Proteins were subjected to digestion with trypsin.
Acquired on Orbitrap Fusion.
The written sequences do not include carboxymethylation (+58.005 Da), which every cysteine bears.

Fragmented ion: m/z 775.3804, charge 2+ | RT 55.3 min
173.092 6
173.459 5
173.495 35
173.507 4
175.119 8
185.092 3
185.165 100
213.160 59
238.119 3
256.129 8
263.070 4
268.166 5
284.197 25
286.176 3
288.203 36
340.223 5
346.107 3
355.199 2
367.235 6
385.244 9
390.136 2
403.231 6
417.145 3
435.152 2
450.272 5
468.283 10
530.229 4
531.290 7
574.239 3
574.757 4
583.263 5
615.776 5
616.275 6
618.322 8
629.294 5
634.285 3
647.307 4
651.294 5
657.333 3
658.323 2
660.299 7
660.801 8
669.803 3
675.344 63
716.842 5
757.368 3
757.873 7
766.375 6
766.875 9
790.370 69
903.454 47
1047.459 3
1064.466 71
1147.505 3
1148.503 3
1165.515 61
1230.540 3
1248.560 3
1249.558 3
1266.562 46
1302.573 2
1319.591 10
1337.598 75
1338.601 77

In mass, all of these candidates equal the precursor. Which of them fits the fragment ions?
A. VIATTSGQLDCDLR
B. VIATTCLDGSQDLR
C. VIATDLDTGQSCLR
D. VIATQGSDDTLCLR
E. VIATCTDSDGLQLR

B fits best.

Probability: 0.99
Identified fragments:
  173.092 int. AT
  175.119 y1
  185.165 a2
  213.160 b2
  263.070 int. TC
  268.166 int. IAT-H2O
  284.197 b3
  286.176 int. IAT
  288.203 y2
  367.235 b4-H2O
  385.244 b4
  390.136 int. CLD
  403.231 y3
  435.152 int. ATTC
  468.283 b5-H2O
  531.290 y4
  583.263 y10 2+
  618.322 y5
  629.294 b6-H2O
  647.307 b6
  657.333 y6-H2O
  660.299 y12-H2O 2+
  660.801 y12-H2O 2+ 13C
  675.344 y6
  716.842 y13-H2O 2+
  766.375 p-H2O 2+
  766.875 p-H2O 2+ 13C
  790.370 y7
  903.454 y8
  1064.466 y9
  1147.505 y10-H2O
  1148.503 y10-H2O 13C
  1165.515 y10
  1248.560 y11-H2O
  1249.558 y11-H2O 13C
  1266.562 y11
  1319.591 y12-H2O
  1337.598 y12
  1338.601 y12 13C